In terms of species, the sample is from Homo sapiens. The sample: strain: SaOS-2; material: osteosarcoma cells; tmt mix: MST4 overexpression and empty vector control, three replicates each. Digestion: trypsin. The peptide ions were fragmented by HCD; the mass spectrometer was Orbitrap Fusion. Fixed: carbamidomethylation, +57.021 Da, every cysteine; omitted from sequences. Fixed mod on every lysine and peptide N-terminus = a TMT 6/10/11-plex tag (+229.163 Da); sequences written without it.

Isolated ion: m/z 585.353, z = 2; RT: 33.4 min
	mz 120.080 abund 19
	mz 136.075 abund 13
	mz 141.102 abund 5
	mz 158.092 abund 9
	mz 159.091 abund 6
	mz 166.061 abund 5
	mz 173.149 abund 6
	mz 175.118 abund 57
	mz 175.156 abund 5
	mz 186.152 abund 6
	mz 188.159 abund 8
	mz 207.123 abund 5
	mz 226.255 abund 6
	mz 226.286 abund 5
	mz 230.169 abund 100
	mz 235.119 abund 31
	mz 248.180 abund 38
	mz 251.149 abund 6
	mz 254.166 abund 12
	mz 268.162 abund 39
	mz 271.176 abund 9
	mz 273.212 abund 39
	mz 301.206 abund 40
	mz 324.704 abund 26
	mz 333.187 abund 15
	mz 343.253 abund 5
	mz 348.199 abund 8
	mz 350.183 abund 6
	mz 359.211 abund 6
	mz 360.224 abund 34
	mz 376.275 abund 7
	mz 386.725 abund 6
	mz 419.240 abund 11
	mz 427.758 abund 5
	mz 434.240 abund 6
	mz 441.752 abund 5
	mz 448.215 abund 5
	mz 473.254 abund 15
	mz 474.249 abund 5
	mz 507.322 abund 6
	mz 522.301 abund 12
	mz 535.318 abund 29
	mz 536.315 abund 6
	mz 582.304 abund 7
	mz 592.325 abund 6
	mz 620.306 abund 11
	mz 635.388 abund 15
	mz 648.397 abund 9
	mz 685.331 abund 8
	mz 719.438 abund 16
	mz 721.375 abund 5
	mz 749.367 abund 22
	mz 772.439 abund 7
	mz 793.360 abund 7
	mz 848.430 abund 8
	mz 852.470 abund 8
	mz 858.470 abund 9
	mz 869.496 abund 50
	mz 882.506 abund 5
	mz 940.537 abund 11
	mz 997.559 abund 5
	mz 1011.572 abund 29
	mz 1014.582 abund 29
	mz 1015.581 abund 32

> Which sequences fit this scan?
APHLAYLR (0.99)

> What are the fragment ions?
mz,ion
175.118,y1
522.301,y4
635.388,y5
772.439,y6
386.725,y6^2
869.496,y7
301.206,b1
535.318,b3
648.397,b4
324.704,b4^2
719.438,b5
360.224,b5^2
882.506,b6
441.752,b6^2
158.092,y1-NH3
271.176,y2-NH3
434.240,y3-NH3
852.470,y7-NH3
273.212,a1
507.322,a3
207.123,internal PH-CO
235.119,internal PH
251.149,internal HL
348.199,internal PHL
419.240,internal PHLA
582.304,internal PHLAY
136.075,immonium Y
230.169,tag ion